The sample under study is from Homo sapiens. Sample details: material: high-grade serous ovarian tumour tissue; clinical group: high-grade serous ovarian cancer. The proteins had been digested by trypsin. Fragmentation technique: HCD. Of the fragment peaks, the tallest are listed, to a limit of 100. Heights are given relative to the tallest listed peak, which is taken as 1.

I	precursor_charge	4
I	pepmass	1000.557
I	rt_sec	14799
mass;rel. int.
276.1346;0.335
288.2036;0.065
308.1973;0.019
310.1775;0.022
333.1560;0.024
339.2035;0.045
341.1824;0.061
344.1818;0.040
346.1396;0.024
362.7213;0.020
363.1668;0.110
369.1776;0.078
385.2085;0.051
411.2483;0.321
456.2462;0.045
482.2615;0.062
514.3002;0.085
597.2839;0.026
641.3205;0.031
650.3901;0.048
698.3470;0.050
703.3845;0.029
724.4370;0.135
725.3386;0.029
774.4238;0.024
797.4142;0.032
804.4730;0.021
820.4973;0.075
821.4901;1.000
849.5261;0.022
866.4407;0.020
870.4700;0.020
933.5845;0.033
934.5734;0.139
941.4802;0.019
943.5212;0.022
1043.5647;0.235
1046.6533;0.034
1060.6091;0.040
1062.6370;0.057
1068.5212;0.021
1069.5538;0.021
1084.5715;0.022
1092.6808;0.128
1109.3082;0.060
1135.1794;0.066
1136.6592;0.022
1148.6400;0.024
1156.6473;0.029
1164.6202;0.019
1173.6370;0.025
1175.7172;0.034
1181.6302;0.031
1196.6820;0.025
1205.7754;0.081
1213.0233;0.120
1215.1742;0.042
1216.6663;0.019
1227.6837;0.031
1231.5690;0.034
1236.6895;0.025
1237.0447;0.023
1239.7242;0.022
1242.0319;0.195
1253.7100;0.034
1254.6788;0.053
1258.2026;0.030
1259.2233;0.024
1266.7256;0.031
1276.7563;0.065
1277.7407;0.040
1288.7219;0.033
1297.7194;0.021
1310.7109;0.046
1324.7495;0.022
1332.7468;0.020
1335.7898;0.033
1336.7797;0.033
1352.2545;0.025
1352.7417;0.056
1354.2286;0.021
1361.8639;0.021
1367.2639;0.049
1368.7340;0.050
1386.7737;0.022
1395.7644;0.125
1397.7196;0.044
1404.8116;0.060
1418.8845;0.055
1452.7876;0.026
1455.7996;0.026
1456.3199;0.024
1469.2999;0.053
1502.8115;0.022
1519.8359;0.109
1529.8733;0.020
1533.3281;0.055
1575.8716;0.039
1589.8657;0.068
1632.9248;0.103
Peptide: FQSPVDIRPQLAAFC[Carbamidomethyl]PALRPLELLGFQLPPLPELR (0.99)
Modified residues: carbamidomethylation on C15
Formula: C187H296N48O47S
Calculated mass: 3998.1968 Da
Share of listed intensity explained: 55%
Cleavages seen: 16 of 34
Protein: Carbonic anhydrase 9 (CA9, Q16790)
Location: 160-194
Measured neutral mass: 3998.199 Da
Ions assigned:
276.1346	b_2
288.2036	y_2
308.1973	int. LPP
333.1560	int. GFQ
339.2035	int. PQL
346.1396	b_3-NH3
362.7213	y_6++
363.1668	b_3
411.2483	y_7++
514.3002	y_4
703.3845	b_13-H2O++
724.4370	y_6
821.4901	y_7
934.5734	y_8
941.4802	b_17-NH3++
1062.6370	y_9
1084.5715	b_19++
1109.3082	y_29+++
1135.1794	y_20++
1213.0233	y_32+++
1242.0319	y_33+++
1266.7256	y_11
1288.7219	y_22++
1310.7109	b_23++
1324.7495	a_12
1352.7417	b_12
1367.2639	b_24++
1395.7644	b_25++
1469.2999	b_26++
1533.3281	b_27++
1589.8657	b_28++